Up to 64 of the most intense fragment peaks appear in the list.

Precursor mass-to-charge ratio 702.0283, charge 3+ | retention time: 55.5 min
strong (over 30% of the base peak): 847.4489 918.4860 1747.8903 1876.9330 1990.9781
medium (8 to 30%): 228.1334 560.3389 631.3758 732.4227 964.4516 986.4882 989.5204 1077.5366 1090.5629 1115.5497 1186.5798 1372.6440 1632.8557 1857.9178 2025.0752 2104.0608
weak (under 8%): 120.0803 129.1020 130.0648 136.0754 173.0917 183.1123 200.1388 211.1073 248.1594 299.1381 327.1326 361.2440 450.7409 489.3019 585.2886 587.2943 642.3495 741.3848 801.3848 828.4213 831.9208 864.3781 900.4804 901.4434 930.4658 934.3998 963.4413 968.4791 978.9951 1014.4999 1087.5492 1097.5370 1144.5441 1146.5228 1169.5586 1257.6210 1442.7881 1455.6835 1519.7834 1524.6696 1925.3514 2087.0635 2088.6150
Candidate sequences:
  LNEDLRSWTAADTAAQITK [99%]
Elemental formula: C90H146N26O32
Intensity explained: 77%
Backbone bonds with an ion: 17 of 18
Observed mass: 2103.063 Da
Order not fixed by the main ion series: T18-K19
Assignments: y2 at 248.1594; y3 at 361.2440; y4 at 489.3019; y5 at 560.3389; y6 at 631.3758; y7 at 732.4227; y8 at 847.4489; y9 at 918.4860; y10 at 989.5204; y11 at 1090.5629; y14 at 1519.7834; y15 at 1632.8557; y16 at 1747.8903; y17 at 1876.9330; y18 at 1990.9781; b2 at 228.1334; b5 at 585.2886; b6 at 741.3848; b7 at 828.4213; b8 at 1014.4999; b9 at 1115.5497; b10 at 1186.5798; b11 at 1257.6210; b12 at 1372.6440; y1-18 at 129.1020; y9-18 at 900.4804; y9-18^2 at 450.7409; y17-17^2 at 930.4658; b2-17 at 211.1073; b9-18 at 1097.5370; b10-17 at 1169.5586; b13-18 at 1455.6835; a2 at 200.1388; a9 at 1087.5492; p at 2104.0608; int. TA at 173.0917

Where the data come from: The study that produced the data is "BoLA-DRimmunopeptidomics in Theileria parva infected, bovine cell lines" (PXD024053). Organism(s): Bos taurus. Digestion protocol: none (no protease).